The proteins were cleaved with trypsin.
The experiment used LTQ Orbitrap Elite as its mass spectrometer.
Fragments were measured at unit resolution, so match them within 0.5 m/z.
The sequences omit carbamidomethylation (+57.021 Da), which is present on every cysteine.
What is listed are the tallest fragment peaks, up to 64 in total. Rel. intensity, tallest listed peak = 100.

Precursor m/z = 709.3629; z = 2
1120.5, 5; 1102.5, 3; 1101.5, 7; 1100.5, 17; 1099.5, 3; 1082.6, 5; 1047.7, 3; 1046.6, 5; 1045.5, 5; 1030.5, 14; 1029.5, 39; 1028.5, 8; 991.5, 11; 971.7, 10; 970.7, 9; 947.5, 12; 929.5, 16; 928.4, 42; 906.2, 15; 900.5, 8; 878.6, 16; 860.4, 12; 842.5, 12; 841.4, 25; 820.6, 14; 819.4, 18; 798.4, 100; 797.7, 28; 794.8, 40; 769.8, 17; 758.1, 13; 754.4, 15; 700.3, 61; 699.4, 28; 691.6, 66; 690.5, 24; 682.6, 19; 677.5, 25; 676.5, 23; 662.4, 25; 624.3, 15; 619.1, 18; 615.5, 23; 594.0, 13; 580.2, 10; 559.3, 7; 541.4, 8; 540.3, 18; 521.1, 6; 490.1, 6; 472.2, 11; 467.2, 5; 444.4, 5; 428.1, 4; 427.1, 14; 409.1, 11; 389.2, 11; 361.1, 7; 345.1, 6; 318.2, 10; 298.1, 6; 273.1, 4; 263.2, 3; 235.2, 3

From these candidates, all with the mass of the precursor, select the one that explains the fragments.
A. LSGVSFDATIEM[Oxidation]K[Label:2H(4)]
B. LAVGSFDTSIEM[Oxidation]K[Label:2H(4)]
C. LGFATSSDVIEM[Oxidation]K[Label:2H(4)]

C, that is, LGFATSSDVIEM[Oxidation]K[Label:2H(4)].

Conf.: 99%
Peak assignments:
- precursor-H2O^2+, 700.3
- y_8, 928.4
- y_9, 1029.5
- y_7, 841.4
- y_4, 540.3
- y_10, 1100.5
- y_8 iso1, 929.5
- y_6, 754.4
- y_11^2+, 624.3
- y_9 iso1, 1030.5
- y_3, 427.1
- y_7 iso1, 842.5
- b_9-H2O, 860.4
- b_5-H2O, 472.2
- b_4, 389.2
- b_10, 991.5
- b_3, 318.2
- y_4 iso1, 541.4
- b_6-H2O, 559.3
- y_10 iso1, 1101.5
- y_2, 298.1
- b_5, 490.1
- y_10-H2O, 1082.6
- b_11, 1120.5
- y_3 iso1, 428.1